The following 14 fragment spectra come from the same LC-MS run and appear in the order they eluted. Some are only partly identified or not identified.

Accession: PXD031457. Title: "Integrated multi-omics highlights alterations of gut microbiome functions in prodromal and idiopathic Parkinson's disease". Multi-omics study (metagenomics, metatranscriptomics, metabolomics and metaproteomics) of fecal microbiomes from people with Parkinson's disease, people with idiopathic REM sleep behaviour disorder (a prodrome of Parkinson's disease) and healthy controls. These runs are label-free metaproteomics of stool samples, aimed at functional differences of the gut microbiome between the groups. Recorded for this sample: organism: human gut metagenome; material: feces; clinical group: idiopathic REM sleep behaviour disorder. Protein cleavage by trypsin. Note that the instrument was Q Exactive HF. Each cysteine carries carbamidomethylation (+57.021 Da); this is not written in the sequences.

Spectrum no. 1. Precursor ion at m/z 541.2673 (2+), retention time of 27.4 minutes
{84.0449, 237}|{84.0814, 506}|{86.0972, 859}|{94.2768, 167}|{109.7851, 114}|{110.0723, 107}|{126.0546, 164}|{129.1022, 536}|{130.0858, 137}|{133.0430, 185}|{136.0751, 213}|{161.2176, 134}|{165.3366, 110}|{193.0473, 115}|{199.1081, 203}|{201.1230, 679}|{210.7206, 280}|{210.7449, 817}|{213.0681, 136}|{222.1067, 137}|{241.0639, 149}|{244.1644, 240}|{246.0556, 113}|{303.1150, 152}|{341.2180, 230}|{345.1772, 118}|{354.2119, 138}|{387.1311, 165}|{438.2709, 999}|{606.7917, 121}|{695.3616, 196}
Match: no peptide assigned
Precursor neutral mass: 1080.520 Da

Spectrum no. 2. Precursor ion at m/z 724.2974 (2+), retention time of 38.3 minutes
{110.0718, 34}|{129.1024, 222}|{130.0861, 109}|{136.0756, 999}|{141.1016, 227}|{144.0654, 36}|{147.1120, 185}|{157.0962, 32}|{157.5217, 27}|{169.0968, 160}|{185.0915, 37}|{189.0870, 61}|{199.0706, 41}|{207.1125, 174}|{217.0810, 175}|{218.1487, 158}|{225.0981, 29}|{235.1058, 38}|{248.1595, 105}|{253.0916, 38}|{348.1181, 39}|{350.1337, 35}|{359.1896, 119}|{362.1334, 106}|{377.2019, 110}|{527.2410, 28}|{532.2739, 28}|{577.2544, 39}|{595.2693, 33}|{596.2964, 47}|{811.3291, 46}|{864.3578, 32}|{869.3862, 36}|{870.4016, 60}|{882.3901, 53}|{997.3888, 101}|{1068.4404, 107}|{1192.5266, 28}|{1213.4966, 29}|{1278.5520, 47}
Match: unassigned
Precursor neutral mass: 1446.580 Da

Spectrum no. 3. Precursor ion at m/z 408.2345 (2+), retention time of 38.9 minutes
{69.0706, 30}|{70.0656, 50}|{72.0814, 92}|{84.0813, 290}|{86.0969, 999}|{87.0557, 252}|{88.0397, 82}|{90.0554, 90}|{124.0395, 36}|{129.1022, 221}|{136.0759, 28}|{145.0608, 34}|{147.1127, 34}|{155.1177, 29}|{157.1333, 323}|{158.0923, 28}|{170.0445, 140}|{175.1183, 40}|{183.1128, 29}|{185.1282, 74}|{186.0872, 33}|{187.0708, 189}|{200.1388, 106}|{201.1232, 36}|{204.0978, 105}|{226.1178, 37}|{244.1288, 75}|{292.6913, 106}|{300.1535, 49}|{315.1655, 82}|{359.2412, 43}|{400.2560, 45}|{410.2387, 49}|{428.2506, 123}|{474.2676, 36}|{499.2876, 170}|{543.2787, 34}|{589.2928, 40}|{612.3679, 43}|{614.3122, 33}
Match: ALKDAINA (good)
Calculated mass: 814.4549 Da
Intensity explained: 72%
Precursor neutral mass: 814.454 Da
Order not fixed by the main ion series: A1-L2, K3-D4
Interpreted peaks:
{69.0706, 30} none|{70.0656, 50} none|{72.0814, 92} none|{84.0813, 290} imm. K-NH3|{86.0969, 999} imm. L/I|{87.0557, 252} imm. N|{88.0397, 82} imm. D|{90.0554, 90} y(1)|{124.0395, 36} none|{129.1022, 221} none|{136.0759, 28} none|{145.0608, 34} none|{147.1127, 34} none|{155.1177, 29} none|{157.1333, 323} a(2)|{158.0923, 28} none|{170.0445, 140} none|{175.1183, 40} none|{183.1128, 29} none|{185.1282, 74} b(2)|{186.0872, 33} y(2)-H2O|{187.0708, 189} y(2)-NH3|{200.1388, 106} none|{201.1232, 36} none|{204.0978, 105} y(2)|{226.1178, 37} none|{244.1288, 75} int. KD|{292.6913, 106} none|{300.1535, 49} y(3)-NH3|{315.1655, 82} int. KDA|{359.2412, 43} none|{400.2560, 45} a(4)|{410.2387, 49} b(4)-H2O|{428.2506, 123} b(4)|{474.2676, 36} none|{499.2876, 170} b(5)|{543.2787, 34} none|{589.2928, 40} none|{612.3679, 43} b(6)|{614.3122, 33} y(6)-NH3

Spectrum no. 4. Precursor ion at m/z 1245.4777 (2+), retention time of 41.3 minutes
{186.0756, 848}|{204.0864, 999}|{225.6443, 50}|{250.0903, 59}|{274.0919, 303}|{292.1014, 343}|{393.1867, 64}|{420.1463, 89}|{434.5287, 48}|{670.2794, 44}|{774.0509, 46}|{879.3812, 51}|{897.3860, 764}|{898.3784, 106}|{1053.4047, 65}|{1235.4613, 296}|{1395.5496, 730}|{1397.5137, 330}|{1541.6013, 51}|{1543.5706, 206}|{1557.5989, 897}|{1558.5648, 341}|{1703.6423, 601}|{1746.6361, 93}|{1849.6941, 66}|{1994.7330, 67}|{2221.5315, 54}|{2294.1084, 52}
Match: unassigned
Precursor neutral mass: 2488.941 Da

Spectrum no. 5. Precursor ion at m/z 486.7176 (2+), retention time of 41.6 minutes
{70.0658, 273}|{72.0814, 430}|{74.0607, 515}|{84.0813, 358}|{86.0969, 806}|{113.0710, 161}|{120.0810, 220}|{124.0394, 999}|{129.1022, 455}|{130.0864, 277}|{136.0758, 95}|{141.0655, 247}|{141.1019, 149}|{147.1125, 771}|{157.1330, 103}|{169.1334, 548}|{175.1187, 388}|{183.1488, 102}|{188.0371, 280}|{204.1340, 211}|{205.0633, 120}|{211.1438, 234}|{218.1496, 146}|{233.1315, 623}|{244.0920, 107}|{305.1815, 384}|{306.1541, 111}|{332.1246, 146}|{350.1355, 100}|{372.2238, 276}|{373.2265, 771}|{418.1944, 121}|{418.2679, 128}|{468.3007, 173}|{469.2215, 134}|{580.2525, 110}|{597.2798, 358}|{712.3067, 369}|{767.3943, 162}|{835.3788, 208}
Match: M(ox)IDQYMR (good)
Calculated mass: 971.4205 Da
Intensity explained: 24%
Precursor neutral mass: 971.421 Da
Order not fixed by the main ion series: M1-I2, Y5-M6
Interpreted peaks:
{70.0658, 273} none|{72.0814, 430} none|{74.0607, 515} none|{84.0813, 358} none|{86.0969, 806} imm. L/I|{113.0710, 161} none|{120.0810, 220} none|{124.0394, 999} none|{129.1022, 455} none|{130.0864, 277} none|{136.0758, 95} imm. Y|{141.0655, 247} none|{141.1019, 149} none|{147.1125, 771} none|{157.1330, 103} none|{169.1334, 548} none|{175.1187, 388} y(1)|{183.1488, 102} none|{188.0371, 280} none|{204.1340, 211} none|{205.0633, 120} none|{211.1438, 234} none|{218.1496, 146} none|{233.1315, 623} a(2)|{244.0920, 107} none|{305.1815, 384} none|{306.1541, 111} none|{332.1246, 146} none|{350.1355, 100} none|{372.2238, 276} none|{373.2265, 771} none|{418.1944, 121} none|{418.2679, 128} none|{468.3007, 173} none|{469.2215, 134} y(3)|{580.2525, 110} y(4)-NH3|{597.2798, 358} y(4)|{712.3067, 369} y(5)|{767.3943, 162} none|{835.3788, 208} none

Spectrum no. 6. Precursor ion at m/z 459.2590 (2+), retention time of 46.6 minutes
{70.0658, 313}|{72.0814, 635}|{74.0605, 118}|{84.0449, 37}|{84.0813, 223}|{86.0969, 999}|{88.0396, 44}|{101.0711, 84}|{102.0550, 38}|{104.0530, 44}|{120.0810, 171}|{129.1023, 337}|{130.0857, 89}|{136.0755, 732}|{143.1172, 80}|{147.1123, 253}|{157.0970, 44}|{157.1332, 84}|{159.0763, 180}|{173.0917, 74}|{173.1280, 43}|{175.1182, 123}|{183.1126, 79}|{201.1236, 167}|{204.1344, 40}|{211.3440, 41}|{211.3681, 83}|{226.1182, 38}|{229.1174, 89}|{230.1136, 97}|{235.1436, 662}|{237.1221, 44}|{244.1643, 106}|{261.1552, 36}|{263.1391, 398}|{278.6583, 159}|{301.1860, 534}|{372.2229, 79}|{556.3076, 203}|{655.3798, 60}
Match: YVVPSAPGK (good)
Calculated mass: 916.5018 Da
Intensity explained: 64%
Precursor neutral mass: 916.503 Da
Order not fixed by the main ion series: Y1-V2, P4-S5
Interpreted peaks:
{70.0658, 313} imm. P|{72.0814, 635} imm. V|{74.0605, 118} none|{84.0449, 37} none|{84.0813, 223} imm. K-NH3|{86.0969, 999} none|{88.0396, 44} none|{101.0711, 84} none|{102.0550, 38} none|{104.0530, 44} none|{120.0810, 171} none|{129.1023, 337} y(1)-H2O|{130.0857, 89} y(1)-NH3|{136.0755, 732} imm. Y|{143.1172, 80} none|{147.1123, 253} y(1)|{157.0970, 44} none|{157.1332, 84} none|{159.0763, 180} int. SA|{173.0917, 74} none|{173.1280, 43} none|{175.1182, 123} none|{183.1126, 79} none|{201.1236, 167} none|{204.1344, 40} y(2)|{211.3440, 41} none|{211.3681, 83} none|{226.1182, 38} int. APG|{229.1174, 89} none|{230.1136, 97} none|{235.1436, 662} a(2)|{237.1221, 44} none|{244.1643, 106} none|{261.1552, 36} none|{263.1391, 398} b(2)|{278.6583, 159} y(6)²⁺|{301.1860, 534} y(3)|{372.2229, 79} y(4)|{556.3076, 203} y(6)|{655.3798, 60} y(7)

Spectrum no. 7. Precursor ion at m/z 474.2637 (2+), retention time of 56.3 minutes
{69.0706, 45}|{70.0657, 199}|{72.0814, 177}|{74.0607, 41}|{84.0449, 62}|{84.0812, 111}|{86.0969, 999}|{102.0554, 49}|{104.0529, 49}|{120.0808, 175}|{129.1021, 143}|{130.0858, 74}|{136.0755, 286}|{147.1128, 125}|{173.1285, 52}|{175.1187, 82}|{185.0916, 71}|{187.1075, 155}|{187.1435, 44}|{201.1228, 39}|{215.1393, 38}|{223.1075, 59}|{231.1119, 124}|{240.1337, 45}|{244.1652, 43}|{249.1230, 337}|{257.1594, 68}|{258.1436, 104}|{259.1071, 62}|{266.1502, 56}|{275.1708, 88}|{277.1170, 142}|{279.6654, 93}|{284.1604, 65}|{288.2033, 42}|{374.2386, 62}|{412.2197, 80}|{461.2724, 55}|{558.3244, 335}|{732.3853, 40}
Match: EFIPSVQK (good)
Calculated mass: 946.5124 Da
Intensity explained: 79%
Precursor neutral mass: 946.513 Da
Order not fixed by the main ion series: E1-F2
Interpreted peaks:
{69.0706, 45} none|{70.0657, 199} imm. P|{72.0814, 177} imm. V|{74.0607, 41} none|{84.0449, 62} imm. E-H2O|{84.0812, 111} imm. K-NH3|{86.0969, 999} imm. L/I|{102.0554, 49} a(1)|{104.0529, 49} none|{120.0808, 175} imm. F|{129.1021, 143} y(1)-H2O|{130.0858, 74} y(1)-NH3|{136.0755, 286} none|{147.1128, 125} y(1)|{173.1285, 52} none|{175.1187, 82} none|{185.0916, 71} int. PS|{187.1075, 155} int. SV|{187.1435, 44} none|{201.1228, 39} none|{215.1393, 38} none|{223.1075, 59} none|{231.1119, 124} none|{240.1337, 45} none|{244.1652, 43} none|{249.1230, 337} a(2)|{257.1594, 68} y(2)-H2O|{258.1436, 104} y(2)-NH3|{259.1071, 62} b(2)-H2O|{266.1502, 56} int. PSV-H2O|{275.1708, 88} y(2)|{277.1170, 142} b(2)|{279.6654, 93} y(5)²⁺|{284.1604, 65} int. PSV|{288.2033, 42} none|{374.2386, 62} y(3)|{412.2197, 80} int. PSVQ|{461.2724, 55} y(4)|{558.3244, 335} y(5)|{732.3853, 40} none

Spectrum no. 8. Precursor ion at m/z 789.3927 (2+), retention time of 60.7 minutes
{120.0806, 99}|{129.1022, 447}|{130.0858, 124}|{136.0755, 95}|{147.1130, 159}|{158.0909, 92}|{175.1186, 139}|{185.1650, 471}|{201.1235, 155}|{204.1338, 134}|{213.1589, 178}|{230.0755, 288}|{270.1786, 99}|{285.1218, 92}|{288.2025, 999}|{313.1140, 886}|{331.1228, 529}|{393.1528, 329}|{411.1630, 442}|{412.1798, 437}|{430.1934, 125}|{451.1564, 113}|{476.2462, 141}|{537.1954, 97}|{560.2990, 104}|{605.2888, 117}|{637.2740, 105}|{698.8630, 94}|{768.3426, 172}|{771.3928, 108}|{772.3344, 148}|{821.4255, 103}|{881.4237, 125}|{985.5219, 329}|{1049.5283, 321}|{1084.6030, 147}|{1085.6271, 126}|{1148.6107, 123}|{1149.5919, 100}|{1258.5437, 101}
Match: unassigned
Precursor neutral mass: 1576.771 Da

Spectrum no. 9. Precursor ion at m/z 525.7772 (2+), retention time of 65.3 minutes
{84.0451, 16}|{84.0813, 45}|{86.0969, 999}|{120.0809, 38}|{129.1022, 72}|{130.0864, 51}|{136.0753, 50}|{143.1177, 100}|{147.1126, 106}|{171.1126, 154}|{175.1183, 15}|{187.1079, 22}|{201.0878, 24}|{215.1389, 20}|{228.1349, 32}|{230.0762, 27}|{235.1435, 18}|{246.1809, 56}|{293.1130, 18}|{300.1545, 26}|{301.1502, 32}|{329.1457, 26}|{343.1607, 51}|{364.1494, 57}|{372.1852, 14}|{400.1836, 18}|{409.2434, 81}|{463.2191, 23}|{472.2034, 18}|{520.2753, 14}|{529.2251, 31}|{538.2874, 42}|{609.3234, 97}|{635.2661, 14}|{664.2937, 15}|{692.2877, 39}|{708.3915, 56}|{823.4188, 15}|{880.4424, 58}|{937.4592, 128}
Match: unassigned
Precursor neutral mass: 1049.540 Da

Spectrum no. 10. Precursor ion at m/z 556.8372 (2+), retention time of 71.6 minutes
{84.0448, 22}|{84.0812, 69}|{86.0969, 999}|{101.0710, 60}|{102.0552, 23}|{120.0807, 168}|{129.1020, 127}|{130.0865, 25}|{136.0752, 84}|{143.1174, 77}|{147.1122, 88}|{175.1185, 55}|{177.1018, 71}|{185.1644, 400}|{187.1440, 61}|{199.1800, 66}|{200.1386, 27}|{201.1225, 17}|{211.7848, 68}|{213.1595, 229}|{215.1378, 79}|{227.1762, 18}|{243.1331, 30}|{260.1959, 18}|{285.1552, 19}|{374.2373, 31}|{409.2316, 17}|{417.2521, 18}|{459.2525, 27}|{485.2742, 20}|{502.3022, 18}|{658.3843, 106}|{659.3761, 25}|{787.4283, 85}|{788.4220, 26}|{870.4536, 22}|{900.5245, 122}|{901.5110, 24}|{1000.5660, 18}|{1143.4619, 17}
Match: no peptide assigned
Precursor neutral mass: 1111.660 Da

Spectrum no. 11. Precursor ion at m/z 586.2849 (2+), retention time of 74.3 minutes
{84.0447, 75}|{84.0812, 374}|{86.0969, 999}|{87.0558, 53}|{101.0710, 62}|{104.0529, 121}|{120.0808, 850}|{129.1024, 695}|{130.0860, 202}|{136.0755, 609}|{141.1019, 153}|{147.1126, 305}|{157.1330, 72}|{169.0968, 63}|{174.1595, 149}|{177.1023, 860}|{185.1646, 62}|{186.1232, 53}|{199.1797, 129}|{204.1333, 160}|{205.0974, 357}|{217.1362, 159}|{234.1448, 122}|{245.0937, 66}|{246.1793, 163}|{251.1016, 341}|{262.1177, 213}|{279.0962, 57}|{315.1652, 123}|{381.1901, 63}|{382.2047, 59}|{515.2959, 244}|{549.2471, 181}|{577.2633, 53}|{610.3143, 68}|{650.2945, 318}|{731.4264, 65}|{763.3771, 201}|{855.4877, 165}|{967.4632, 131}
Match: no confident match
Precursor neutral mass: 1170.555 Da

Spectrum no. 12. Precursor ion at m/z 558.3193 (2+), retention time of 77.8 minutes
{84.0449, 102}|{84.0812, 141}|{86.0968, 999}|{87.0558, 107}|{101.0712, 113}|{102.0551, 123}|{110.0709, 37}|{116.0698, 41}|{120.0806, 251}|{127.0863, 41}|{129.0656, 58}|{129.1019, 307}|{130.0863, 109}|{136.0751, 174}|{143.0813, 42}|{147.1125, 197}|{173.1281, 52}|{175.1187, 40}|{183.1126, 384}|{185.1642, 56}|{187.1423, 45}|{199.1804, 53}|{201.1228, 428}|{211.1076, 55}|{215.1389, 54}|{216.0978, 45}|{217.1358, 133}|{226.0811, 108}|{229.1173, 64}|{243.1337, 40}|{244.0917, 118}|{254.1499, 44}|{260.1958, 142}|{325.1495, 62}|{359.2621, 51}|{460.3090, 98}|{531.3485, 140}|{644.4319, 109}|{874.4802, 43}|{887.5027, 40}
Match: EVNELATVLK (firm)
Calculated mass: 1114.6234 Da
Intensity explained: 69%
Precursor neutral mass: 1114.624 Da
Order not fixed by the main ion series: E1-V2, N3-E4
Interpreted peaks:
{84.0449, 102} imm. E-H2O|{84.0812, 141} imm. K-NH3|{86.0968, 999} imm. L/I|{87.0558, 107} imm. N|{101.0712, 113} none|{102.0551, 123} a(1)|{110.0709, 37} none|{116.0698, 41} none|{120.0806, 251} none|{127.0863, 41} none|{129.0656, 58} none|{129.1019, 307} y(1)-H2O|{130.0863, 109} y(1)-NH3|{136.0751, 174} none|{143.0813, 42} none|{147.1125, 197} y(1)|{173.1281, 52} none|{175.1187, 40} none|{183.1126, 384} none|{185.1642, 56} none|{187.1423, 45} none|{199.1804, 53} none|{201.1228, 428} a(2)|{211.1076, 55} b(2)-H2O|{215.1389, 54} int. EL-CO|{216.0978, 45} int. NE-CO|{217.1358, 133} none|{226.0811, 108} int. NE-H2O|{229.1173, 64} b(2)|{243.1337, 40} int. EL|{244.0917, 118} int. NE|{254.1499, 44} none|{260.1958, 142} y(2)|{325.1495, 62} b(3)-H2O|{359.2621, 51} y(3)|{460.3090, 98} y(4)|{531.3485, 140} y(5)|{644.4319, 109} y(6)|{874.4802, 43} none|{887.5027, 40} none

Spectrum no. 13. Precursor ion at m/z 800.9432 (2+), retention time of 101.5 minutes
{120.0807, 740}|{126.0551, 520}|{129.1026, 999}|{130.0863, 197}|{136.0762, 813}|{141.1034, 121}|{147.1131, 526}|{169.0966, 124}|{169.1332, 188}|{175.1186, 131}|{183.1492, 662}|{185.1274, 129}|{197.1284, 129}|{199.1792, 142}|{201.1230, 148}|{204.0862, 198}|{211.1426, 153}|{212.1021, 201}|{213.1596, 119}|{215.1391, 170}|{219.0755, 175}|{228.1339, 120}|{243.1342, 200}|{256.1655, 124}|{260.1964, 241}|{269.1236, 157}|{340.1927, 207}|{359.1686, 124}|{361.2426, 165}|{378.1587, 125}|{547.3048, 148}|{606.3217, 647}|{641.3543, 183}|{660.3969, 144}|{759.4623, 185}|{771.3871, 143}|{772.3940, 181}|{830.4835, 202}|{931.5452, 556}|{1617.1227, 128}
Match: unidentified
Precursor neutral mass: 1599.872 Da

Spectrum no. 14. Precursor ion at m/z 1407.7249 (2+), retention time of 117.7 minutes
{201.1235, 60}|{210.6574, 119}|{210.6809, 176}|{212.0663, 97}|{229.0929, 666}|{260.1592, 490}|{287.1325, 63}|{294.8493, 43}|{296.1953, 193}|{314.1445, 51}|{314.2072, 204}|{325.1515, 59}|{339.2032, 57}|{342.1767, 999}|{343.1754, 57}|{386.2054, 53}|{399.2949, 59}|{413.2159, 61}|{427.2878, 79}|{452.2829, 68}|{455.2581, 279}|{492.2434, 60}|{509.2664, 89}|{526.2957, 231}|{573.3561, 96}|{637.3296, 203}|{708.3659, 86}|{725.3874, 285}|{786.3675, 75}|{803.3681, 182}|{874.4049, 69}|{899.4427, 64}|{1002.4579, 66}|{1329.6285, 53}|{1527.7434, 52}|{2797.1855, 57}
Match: NNILAQAGQSM(ox)LAQANQSTQGVLSLLQ (good)
Calculated mass: 2813.4342 Da
Intensity explained: 76%
Precursor neutral mass: 2813.435 Da
Order not fixed by the main ion series: Q6-A7, G8-A15, N16-V22, L23-L25, L26-Q27
Interpreted peaks:
{201.1235, 60} int. LS|{210.6574, 119} none|{210.6809, 176} none|{212.0663, 97} b(2)-NH3|{229.0929, 666} b(2)|{260.1592, 490} y(2)|{287.1325, 63} int. TQG|{294.8493, 43} none|{296.1953, 193} int. LSL-H2O|{314.1445, 51} int. QAN|{314.2072, 204} int. LSL|{325.1515, 59} b(3)-NH3|{339.2032, 57} none|{342.1767, 999} b(3)|{343.1754, 57} none|{386.2054, 53} none|{399.2949, 59} none|{413.2159, 61} none|{427.2878, 79} int. LSLL|{452.2829, 68} none|{455.2581, 279} b(4)|{492.2434, 60} none|{509.2664, 89} b(5)-NH3|{526.2957, 231} b(5)|{573.3561, 96} y(5)|{637.3296, 203} b(6)-NH3|{708.3659, 86} b(7)-NH3|{725.3874, 285} b(7)|{786.3675, 75} none|{803.3681, 182} none|{874.4049, 69} none|{899.4427, 64} none|{1002.4579, 66} none|{1329.6285, 53} none|{1527.7434, 52} b(15)|{2797.1855, 57} none